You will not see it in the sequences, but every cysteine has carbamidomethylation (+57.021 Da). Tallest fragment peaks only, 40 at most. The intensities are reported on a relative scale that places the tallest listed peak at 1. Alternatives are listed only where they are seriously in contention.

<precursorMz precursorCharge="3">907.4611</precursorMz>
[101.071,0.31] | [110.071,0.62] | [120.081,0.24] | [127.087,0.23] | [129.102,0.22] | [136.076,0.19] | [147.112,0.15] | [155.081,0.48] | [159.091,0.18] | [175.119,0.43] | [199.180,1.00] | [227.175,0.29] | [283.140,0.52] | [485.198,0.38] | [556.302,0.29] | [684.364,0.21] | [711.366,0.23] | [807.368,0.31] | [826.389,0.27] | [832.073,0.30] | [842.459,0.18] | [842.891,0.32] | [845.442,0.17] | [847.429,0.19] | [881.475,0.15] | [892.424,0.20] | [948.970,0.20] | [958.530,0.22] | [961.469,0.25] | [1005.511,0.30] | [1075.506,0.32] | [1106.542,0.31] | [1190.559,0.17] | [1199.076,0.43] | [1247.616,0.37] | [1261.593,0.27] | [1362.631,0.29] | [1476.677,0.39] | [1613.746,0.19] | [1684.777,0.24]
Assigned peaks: 175.119: y1, 556.302: y4, 684.364: y5, 847.429: y6, 961.469: y7, 1075.506: y8, 1261.593: y9, 1362.631: y10, 1476.677: y11, 1613.746: y12, 807.368: y12++, 1684.777: y13, 842.891: y13++, 892.424: y14++, 948.970: y15++, 1005.511: y16++, 1106.542: y18++, 1199.076: y20++, 1247.616: y21++, 832.073: y21+++, 227.175: b2, 711.366: b7, 1190.559: y20-NH3++, 199.180: a2, 127.087: int. PG-CO, 155.081: int. PG, 283.140: int. PGQ, 485.198: int. PGQSD, 101.071: imm(Q), 110.071: imm(H), 136.076: imm(Y), 159.091: imm(W)
Plausible peptides:
1. LLPGQSDLLVAHNTWNNYQHMLR: 99%
Modifications: none | Formula: C121H186N36O34S | Calculated mass: 2719.3653 Da | Mass error: -1.4 ppm | Bonds covered: 17 of 22 | Species: Homo sapiens

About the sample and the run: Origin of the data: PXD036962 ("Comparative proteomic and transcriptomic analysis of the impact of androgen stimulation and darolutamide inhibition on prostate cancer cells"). In terms of species, the sample is from Homo sapiens. Recorded for this sample: strain: VCaP; material: prostate cancer cell line. Proteolysis was carried out with trypsin. Instrument and fragmentation method: Q Exactive Plus, HCD.